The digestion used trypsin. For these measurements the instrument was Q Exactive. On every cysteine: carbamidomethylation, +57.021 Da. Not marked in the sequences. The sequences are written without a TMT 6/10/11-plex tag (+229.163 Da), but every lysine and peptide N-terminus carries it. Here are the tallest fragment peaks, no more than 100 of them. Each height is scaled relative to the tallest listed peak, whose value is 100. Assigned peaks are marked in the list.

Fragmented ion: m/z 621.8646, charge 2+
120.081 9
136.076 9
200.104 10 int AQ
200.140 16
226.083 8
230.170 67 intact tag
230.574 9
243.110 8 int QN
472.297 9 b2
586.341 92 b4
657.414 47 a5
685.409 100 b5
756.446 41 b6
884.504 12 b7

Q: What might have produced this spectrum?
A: IEGGVAQNLL
Confidence: firm
Alternative assignments: none

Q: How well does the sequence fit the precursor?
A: -2.9 ppm, based on a calculated m/z of 621.8664.